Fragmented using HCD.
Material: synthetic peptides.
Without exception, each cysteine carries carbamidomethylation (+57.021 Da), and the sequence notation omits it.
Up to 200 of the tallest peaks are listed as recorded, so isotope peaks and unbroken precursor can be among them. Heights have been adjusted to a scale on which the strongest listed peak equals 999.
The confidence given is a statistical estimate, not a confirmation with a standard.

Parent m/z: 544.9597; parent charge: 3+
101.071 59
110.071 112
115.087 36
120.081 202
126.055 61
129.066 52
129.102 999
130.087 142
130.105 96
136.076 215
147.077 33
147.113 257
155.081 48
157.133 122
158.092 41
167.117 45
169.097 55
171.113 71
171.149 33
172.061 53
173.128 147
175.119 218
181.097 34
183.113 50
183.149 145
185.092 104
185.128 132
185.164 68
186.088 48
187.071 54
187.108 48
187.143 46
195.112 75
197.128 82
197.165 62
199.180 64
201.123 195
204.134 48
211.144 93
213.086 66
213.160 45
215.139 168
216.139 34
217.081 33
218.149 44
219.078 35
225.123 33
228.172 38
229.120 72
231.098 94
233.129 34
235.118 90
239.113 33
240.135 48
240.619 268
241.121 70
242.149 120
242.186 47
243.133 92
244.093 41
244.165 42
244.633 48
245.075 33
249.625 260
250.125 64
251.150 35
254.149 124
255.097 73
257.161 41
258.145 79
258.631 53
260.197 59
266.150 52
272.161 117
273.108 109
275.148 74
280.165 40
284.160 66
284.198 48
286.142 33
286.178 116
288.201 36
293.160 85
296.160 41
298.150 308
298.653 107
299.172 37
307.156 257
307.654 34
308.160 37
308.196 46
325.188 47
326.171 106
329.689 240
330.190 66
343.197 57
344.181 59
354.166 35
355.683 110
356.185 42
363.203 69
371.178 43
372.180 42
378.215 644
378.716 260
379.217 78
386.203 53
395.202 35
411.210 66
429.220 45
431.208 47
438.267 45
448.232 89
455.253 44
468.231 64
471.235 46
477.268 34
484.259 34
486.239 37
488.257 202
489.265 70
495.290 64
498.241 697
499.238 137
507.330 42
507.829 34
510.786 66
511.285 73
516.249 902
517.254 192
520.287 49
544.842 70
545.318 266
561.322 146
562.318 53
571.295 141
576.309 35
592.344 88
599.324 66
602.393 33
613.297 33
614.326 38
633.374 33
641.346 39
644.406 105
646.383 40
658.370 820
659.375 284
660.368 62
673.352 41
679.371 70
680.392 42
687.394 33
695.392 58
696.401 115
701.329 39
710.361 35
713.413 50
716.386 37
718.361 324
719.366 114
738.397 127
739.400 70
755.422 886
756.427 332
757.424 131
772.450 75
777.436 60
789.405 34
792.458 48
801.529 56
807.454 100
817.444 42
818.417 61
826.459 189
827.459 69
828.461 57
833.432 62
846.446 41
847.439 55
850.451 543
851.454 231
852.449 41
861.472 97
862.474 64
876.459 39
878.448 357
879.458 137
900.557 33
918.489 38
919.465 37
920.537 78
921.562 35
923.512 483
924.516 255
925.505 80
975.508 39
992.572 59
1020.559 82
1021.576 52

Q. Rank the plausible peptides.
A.
#1 RGQSSPPPAPPICLR	secure, 99%

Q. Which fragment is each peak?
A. 101.071 = Imm-Q | 158.092 = y1-NH3 | 167.117 = int. PP-CO | 169.097 = int. PA | 175.119 = y1 | 183.149 = int. PI-CO | 185.092 = int. SP | 186.088 = int. GQ | 195.112 = int. PP | 211.144 = int. PI | 249.625 = b5-H2O++ | 250.125 = b5-H2O++ M+1 | 258.631 = b5++ | 266.150 = int. PPA | 288.201 = y2 | 298.150 = b6-H2O++ | 298.653 = b6-H2O++ M+1 | 307.156 = b6++ | 307.654 = b6++ M+1 | 308.196 = int. PPI | 329.689 = y5++ | 330.190 = y5++ M+1 | 355.683 = b7++ | 356.185 = b7++ M+1 | 363.203 = int. PPPA | 371.178 = int. PIC | 378.215 = y6++ | 378.716 = y6++ M+1 | 379.217 = y6++ M+2 | 395.202 = b8-H2O++ | 411.210 = b4-H2O | 429.220 = b4 | 431.208 = y3-NH3 | 448.232 = y3 | 468.231 = int. PPIC | 484.259 = int. PICL | 488.257 = b10++ | 498.241 = b5-H2O | 510.786 = y9++ | 511.285 = y9++ M+1 | 516.249 = b5 | 517.254 = b5 M+1 | 561.322 = y4 | 641.346 = y5-NH3 | 658.370 = y5 | 659.375 = y5 M+1 | 710.361 = b7 | 738.397 = y6-NH3 | 739.400 = y6-NH3 M+1 | 755.422 = y6 | 756.427 = y6 M+1 | 757.424 = y6 M+2 | 789.405 = b8-H2O | 826.459 = y7 | 827.459 = y7 M+1 | 828.461 = y7 M+2 | 850.451 = a9 | 851.454 = a9 M+1 | 878.448 = b9 | 879.458 = b9 M+1 | 923.512 = y8 | 924.516 = y8 M+1 | 975.508 = b10 | 1020.559 = y9